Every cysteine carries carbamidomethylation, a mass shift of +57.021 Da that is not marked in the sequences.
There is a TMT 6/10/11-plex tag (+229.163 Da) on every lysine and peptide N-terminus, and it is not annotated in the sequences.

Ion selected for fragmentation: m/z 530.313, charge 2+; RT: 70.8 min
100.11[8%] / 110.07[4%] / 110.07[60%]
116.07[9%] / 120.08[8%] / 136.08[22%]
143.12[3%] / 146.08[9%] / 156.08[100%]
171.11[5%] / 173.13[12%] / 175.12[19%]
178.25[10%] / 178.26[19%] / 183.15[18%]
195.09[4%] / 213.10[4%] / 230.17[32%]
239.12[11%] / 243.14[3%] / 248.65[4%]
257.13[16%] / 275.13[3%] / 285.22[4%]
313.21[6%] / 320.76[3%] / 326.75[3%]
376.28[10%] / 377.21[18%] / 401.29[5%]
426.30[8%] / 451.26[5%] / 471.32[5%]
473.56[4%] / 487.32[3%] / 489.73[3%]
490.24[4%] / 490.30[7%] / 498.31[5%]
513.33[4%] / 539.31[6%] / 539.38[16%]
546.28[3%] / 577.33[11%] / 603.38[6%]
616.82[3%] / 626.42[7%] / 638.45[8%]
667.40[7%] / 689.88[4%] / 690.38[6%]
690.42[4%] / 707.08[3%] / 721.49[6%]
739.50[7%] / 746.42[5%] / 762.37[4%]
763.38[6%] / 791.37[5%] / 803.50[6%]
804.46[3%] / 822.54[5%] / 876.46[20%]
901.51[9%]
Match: M(+15.99)ILVTTH (confidence 98%)
Modified residues: oxidation on M1 | Calculated mass: 1058.5997 Da | Bonds covered: 5 of 6 | Source protein: UDP-N-acetylglucosamine 2-epimerase (non-hydrolyzing) (Dhaf_4822, B8FZ65) | Protein positions: 206-212 | Precursor neutral mass: 1058.611 Da | Cleavage: one end was not made by the enzyme
Peaks accounted for: 110.07 = H immonium, 156.08 = y1, 230.17 = whole tag, 239.12 = y2-H2O, 257.13 = y2, 377.21 = b1, 426.30 = b2-CH4SO, 490.30 = b2, 498.31 = parent-CH4SO^2, 539.38 = b3-CH4SO, 603.38 = b3, 638.45 = b4-CH4SO, 739.50 = b5-CH4SO, 803.50 = b5

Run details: Origin (species): Desulfitobacterium hafniense DCB-2. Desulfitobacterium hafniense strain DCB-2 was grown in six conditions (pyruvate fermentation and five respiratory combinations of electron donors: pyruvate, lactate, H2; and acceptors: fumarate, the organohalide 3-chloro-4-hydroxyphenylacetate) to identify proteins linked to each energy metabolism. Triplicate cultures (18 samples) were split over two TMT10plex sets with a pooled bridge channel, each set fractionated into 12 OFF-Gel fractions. Recorded for this sample: strain: DCB-2; material: cells; extract: OFF-Gel peptide fraction; fraction: 10. Digestion enzyme: trypsin. For these measurements the instrument was Orbitrap Fusion Lumos and fragmentation was done by HCD.